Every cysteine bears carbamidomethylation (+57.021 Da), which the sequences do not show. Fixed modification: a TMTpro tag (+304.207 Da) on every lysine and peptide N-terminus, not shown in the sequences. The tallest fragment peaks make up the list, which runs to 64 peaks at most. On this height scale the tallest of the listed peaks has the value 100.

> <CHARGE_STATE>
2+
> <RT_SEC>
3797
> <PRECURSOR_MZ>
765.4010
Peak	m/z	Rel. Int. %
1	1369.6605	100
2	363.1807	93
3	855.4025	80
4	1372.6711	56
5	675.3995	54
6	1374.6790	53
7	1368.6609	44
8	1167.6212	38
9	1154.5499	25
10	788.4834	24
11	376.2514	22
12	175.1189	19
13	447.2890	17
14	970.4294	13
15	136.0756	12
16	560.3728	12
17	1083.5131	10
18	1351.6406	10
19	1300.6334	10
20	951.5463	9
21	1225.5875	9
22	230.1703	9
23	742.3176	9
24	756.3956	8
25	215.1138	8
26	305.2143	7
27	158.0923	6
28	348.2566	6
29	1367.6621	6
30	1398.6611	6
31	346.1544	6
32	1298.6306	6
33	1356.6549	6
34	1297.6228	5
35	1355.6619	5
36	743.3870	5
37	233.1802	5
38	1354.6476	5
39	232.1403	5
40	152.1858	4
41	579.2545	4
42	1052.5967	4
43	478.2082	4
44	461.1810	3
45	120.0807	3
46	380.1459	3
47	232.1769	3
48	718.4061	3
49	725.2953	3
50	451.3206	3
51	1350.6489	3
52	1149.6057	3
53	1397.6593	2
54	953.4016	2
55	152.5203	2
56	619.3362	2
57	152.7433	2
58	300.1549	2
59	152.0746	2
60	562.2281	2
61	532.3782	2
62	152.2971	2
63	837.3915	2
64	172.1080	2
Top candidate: AAIDIYTDMGR [0.99]
PTMs: only the fixed ones
Molecular formula: C60[13C]7H109N15[15N]2O21S
Theoretical neutral mass: 1528.7880 Da
Precursor mass error: -0.4 ppm
Explained intensity: 58%
Cleavages seen: 10 of 10
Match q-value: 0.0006
Source protein: Beta-soluble NSF attachment protein (Napb, P28663)
Measured neutral mass: 1528.787 Da
Cleavage: one end was not made by the enzyme
Ion assignments: 175.1189 y1 | 232.1403 y2 | 363.1807 y3 | 478.2082 y4 | 579.2545 y5 | 742.3176 y6 | 855.4025 y7 | 970.4294 y8 | 1083.5131 y9 | 1154.5499 y10 | 376.2514 b1 | 447.2890 b2 | 560.3728 b3 | 675.3995 b4 | 788.4834 b5 | 951.5463 b6 | 1052.5967 b7 | 1167.6212 b8 | 158.0923 y1-NH3 | 215.1138 y2-NH3 | 346.1544 y3-NH3 | 461.1810 y4-NH3 | 562.2281 y5-NH3 | 725.2953 y6-NH3 | 837.3915 y7-H2O | 953.4016 y8-NH3 | 1149.6057 b8-H2O | 348.2566 a1 | 532.3782 a3 | 756.3956 precursor-H2O 2+ | 300.1549 int AID | 380.1459 int YTD | 136.0756 imm(Y) | 305.2143 tag ion

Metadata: organism=Mus musculus. The sample: extract: streptavidin-enriched biotinylated proteins; fraction: fraction 4. Digestion protease: trypsin. Fragmentation was carried out by HCD.